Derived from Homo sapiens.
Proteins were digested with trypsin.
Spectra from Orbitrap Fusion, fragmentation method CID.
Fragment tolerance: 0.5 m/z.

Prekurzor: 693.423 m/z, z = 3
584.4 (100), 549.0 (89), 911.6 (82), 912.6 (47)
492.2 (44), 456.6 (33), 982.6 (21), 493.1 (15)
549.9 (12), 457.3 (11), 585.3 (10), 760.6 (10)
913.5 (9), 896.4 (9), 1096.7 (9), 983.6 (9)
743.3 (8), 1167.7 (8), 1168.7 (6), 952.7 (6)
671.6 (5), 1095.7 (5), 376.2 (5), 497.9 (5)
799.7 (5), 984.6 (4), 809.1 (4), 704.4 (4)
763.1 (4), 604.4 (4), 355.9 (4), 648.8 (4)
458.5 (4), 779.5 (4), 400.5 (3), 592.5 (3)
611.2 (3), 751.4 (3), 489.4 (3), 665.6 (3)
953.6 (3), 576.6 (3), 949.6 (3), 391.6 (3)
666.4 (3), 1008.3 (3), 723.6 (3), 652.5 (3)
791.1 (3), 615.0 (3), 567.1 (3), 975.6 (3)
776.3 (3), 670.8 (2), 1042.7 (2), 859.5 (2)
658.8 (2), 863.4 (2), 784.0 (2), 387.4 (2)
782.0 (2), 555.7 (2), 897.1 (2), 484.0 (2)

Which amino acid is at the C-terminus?
Arginine (R).

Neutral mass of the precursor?
In daltons, 2077.247, from (m/z − 1.00728) × 3.

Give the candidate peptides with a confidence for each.
(+229.16)-GLQLSALALAPAEVQVLR
Assignment confidence: 99%
Lower-ranked matches: none

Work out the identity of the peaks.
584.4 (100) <unassigned>, 549.0 (89) <b(9)^2>, 911.6 (82) <y(8)>, 912.6 (47) <unassigned>
492.2 (44) <y(9)^2>, 456.6 (33) <y(8)^2>, 982.6 (21) <y(9)>, 493.1 (15) <unassigned>
549.9 (12) <unassigned>, 457.3 (11) <unassigned>, 585.3 (10) <unassigned>, 760.6 (10) <unassigned>
913.5 (9) <unassigned>, 896.4 (9) <b(16)^2 or y(17)^2>, 1096.7 (9) <b(9)>, 983.6 (9) <unassigned>
743.3 (8) <y(6)>, 1167.7 (8) <b(10)>, 1168.7 (6) <b(10)+i>, 952.7 (6) <unassigned>
671.6 (5) <unassigned>, 1095.7 (5) <y(10)>, 376.2 (5) <unassigned>, 497.9 (5) <unassigned>
799.7 (5) <unassigned>, 984.6 (4) <unassigned>, 809.1 (4) <unassigned>, 704.4 (4) <unassigned>
763.1 (4) <unassigned>, 604.4 (4) <unassigned>, 355.9 (4) <unassigned>, 648.8 (4) <unassigned>
458.5 (4) <unassigned>, 779.5 (4) <unassigned>, 400.5 (3) <unassigned>, 592.5 (3) <unassigned>
611.2 (3) <unassigned>, 751.4 (3) <unassigned>, 489.4 (3) <unassigned>, 665.6 (3) <unassigned>
953.6 (3) <unassigned>, 576.6 (3) <unassigned>, 949.6 (3) <unassigned>, 391.6 (3) <unassigned>
666.4 (3) <unassigned>, 1008.3 (3) <unassigned>, 723.6 (3) <unassigned>, 652.5 (3) <unassigned>
791.1 (3) <unassigned>, 615.0 (3) <unassigned>, 567.1 (3) <unassigned>, 975.6 (3) <unassigned>
776.3 (3) <unassigned>, 670.8 (2) <unassigned>, 1042.7 (2) <unassigned>, 859.5 (2) <unassigned>
658.8 (2) <unassigned>, 863.4 (2) <unassigned>, 784.0 (2) <unassigned>, 387.4 (2) <y(3)>
782.0 (2) <unassigned>, 555.7 (2) <unassigned>, 897.1 (2) <unassigned>, 484.0 (2) <unassigned>

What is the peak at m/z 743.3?
m/z 743.3, ion y(6), the last 6 residues (EVQVLR), charge 1+.